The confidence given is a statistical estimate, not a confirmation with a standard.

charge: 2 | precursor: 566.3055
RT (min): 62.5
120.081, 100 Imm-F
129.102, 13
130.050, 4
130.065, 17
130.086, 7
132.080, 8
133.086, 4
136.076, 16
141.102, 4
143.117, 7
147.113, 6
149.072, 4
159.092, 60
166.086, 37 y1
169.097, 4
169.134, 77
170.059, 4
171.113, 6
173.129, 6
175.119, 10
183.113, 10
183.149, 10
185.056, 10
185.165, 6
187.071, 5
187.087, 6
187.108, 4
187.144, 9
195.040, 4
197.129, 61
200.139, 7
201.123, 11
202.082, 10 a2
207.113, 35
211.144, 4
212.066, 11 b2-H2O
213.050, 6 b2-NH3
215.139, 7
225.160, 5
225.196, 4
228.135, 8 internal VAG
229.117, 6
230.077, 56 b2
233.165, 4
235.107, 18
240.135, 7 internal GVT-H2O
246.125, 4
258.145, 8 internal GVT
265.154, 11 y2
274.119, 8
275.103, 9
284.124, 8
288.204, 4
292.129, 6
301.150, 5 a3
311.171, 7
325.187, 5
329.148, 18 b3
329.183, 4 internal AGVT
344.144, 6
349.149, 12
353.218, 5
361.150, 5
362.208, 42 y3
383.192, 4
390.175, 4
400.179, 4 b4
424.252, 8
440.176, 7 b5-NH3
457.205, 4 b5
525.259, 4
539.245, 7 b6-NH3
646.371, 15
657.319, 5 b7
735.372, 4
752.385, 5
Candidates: {"DNVAGVTLPVF": "secure, 99%"}
Modified residues: none | Formula: C52H82N12O16 | Calculated mass: 1130.5972 Da | Explained intensity: 37% | Source protein: V-type proton ATPase subunit D (Atp6v1d, P57746) | Neutral mass: 1130.596 Da | Order taken from the database: D1-N2, V6-T7

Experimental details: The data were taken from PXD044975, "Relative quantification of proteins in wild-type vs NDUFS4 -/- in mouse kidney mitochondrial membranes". Taxon: Mus musculus. Kidney mitochondrial membranes (20 µg) digested with trypsin in 0.5% deoxycholate for 48 h; deoxycholate removed by ethyl acetate extraction; nano C18 reverse-phase LC, 84 min gradient; Q Exactive Plus, HCD top-10 DDA, label-free. Conditions of this sample: material: kidney mitochondrial membranes; genotype: wild type; health: healthy; time: age 4-5 weeks. Proteolytic enzyme: trypsin. Fragmented using HCD.